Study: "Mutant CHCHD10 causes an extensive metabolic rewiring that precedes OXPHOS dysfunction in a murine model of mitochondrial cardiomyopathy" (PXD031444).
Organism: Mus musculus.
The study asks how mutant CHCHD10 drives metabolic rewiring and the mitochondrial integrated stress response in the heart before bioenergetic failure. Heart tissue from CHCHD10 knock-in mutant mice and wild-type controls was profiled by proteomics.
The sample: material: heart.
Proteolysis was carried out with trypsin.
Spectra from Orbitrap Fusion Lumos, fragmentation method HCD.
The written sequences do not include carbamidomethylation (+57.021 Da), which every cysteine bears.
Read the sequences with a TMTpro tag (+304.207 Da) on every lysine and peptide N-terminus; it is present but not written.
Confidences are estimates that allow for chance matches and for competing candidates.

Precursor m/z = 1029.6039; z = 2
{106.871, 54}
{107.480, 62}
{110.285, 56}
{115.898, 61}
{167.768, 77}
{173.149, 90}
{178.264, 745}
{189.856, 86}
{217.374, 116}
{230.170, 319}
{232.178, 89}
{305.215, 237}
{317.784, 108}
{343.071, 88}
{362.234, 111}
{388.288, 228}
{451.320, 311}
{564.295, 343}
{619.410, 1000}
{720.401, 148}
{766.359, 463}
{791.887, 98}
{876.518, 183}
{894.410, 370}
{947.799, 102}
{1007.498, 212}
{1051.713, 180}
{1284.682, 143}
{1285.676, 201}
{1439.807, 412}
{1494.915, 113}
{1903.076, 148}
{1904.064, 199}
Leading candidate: GSDSDQLKPAK
Assignment confidence: near certain
Modified residues: only the fixed ones
Monoisotopic mass: 2057.1939 Da
Mass error: -0.3 ppm
Explained intensity: 54%
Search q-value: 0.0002
Organism: Mus musculus
Observed mass: 2057.193 Da
Peak annotations: 305.215 cleaved tag, 362.234 b(1), 451.320 y(1), 564.295 b(3), 619.410 y(3), 720.401 b(8) 2+, 766.359 b(5), 894.410 b(6), 1007.498 b(7), 1051.713 y(4), 1439.807 b(8), 1494.915 y(8)